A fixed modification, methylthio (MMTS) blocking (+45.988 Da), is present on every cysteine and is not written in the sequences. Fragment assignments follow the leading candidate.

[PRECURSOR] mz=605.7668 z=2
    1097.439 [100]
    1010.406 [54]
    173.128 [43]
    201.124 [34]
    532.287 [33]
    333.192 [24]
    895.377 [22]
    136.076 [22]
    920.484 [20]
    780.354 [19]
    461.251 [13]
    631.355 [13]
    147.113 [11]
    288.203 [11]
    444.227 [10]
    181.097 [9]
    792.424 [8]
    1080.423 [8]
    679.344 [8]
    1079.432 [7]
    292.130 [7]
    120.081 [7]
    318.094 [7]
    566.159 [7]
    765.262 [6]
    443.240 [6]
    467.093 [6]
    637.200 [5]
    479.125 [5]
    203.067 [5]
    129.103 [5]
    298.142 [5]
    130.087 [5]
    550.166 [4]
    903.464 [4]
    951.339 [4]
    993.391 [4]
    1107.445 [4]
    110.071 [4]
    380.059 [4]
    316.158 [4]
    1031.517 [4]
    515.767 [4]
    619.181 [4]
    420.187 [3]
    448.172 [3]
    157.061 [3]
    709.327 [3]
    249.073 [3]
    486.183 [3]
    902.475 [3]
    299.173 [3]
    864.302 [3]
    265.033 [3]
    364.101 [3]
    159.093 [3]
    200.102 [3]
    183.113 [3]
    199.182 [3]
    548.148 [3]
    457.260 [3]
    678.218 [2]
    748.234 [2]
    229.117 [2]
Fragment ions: 147.113: y1, 333.192: y2, 461.251: y3, 532.287: y4, 631.355: y5, 780.354: y6, 895.377: y7, 1010.406: y8, 1097.439: y9, 201.124: b2, 129.103: y1-H2O, 130.087: y1-NH3, 443.240: y3-H2O, 444.227: y3-NH3, 1079.432: y9-H2O, 1080.423: y9-NH3, 183.113: b2-H2O, 298.142: b3-H2O, 173.128: a2, 200.102: internal AQ, 203.067: internal SD, 249.073: internal CV, 265.033: internal DC, 299.173: internal VAQ, 318.094: internal SDD, 364.101: internal DCV, 380.059: internal DDC, 448.172: internal CVAQ, 467.093: internal SDDC, 479.125: internal DDCV, 159.093: imm(W)
Peptide candidates:
* ISDDCVAQWK	0.99
Mods: only the fixed ones
Molecular formula: C51H79N13O17S2
Precursor mass error: +2.7 ppm
Cleavages seen: 9 of 9
Protein: Tyrosine--tRNA ligase, cytoplasmic (Yars1, Q4KM49)
Location: 497-506
Taxon: Rattus norvegicus
Precursor neutral mass: 1209.519 Da
Order taken from the database: none

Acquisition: Organism(s): Rattus norvegicus. Sample details: strain: BXH6 recombinant inbred; material: liver; genotype: wild type. Proteins were subjected to digestion with trypsin. Fragmentation: HCD; instrument: Orbitrap Exploris 480.